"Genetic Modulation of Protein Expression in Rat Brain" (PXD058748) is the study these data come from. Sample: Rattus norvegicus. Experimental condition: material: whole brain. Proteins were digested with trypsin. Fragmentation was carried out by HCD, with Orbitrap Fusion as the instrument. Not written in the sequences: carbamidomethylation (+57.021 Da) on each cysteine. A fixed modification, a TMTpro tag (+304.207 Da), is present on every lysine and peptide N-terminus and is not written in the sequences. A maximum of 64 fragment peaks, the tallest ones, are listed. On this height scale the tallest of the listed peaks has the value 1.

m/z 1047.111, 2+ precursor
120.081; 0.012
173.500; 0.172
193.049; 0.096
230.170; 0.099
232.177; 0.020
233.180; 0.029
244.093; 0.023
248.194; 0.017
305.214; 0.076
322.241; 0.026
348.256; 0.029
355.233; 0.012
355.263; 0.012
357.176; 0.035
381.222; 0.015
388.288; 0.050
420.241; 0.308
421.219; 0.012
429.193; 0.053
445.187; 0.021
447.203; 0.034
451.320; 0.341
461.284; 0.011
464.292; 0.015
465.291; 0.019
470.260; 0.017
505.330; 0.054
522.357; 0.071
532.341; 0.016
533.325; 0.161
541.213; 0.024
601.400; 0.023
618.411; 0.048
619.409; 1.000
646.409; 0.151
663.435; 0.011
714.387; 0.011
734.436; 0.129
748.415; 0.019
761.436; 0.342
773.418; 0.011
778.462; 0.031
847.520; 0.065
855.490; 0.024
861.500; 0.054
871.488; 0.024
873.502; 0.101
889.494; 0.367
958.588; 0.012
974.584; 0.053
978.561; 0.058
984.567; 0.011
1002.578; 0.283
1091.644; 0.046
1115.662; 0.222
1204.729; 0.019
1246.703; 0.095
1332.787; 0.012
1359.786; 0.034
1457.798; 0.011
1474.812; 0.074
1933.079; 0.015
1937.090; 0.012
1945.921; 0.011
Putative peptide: DLLDQILMLDPAK
Confidence in the match: firm, 99%
Elemental formula: C82[13C]14H163N17[15N]4O27S
Matched intensity: 80%
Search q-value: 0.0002
Order not shown by the fragments: none
Fragment matches:
120.081; 0.012 "?"
173.500; 0.172 "?"
193.049; 0.096 "?"
230.170; 0.099 "?"
232.177; 0.020 "?"
233.180; 0.029 "?"
244.093; 0.023 "internal-DQ"
248.194; 0.017 "?"
305.214; 0.076 "whole tag"
322.241; 0.026 "?"
348.256; 0.029 "?"
355.233; 0.012 "internal-QIL"
355.263; 0.012 "?"
357.176; 0.035 "internal-LDQ"
381.222; 0.015 "?"
388.288; 0.050 "?"
420.241; 0.308 "b1"
421.219; 0.012 "?"
429.193; 0.053 "?"
445.187; 0.021 "?"
447.203; 0.034 "?"
451.320; 0.341 "y1"
461.284; 0.011 "?"
464.292; 0.015 "?"
465.291; 0.019 "?"
470.260; 0.017 "internal-LLDQ"
505.330; 0.054 "a2"
522.357; 0.071 "y2"
532.341; 0.016 "?"
533.325; 0.161 "b2"
541.213; 0.024 "?"
601.400; 0.023 "y3-H2O"
618.411; 0.048 "a3"
619.409; 1.000 "y3"
646.409; 0.151 "b3"
663.435; 0.011 "?"
714.387; 0.011 "?"
734.436; 0.129 "y4"
748.415; 0.019 "?"
761.436; 0.342 "b4"
773.418; 0.011 "?"
778.462; 0.031 "?"
847.520; 0.065 "y5"
855.490; 0.024 "?"
861.500; 0.054 "a5"
871.488; 0.024 "b5-H2O"
873.502; 0.101 "?"
889.494; 0.367 "b5"
958.588; 0.012 "?"
974.584; 0.053 "a6"
978.561; 0.058 "y6"
984.567; 0.011 "b6-H2O"
1002.578; 0.283 "b6"
1091.644; 0.046 "y7"
1115.662; 0.222 "b7"
1204.729; 0.019 "y8"
1246.703; 0.095 "b8"
1332.787; 0.012 "y9"
1359.786; 0.034 "b9"
1457.798; 0.011 "b10-NH3"
1474.812; 0.074 "b10"
1933.079; 0.015 "?"
1937.090; 0.012 "?"
1945.921; 0.011 "?"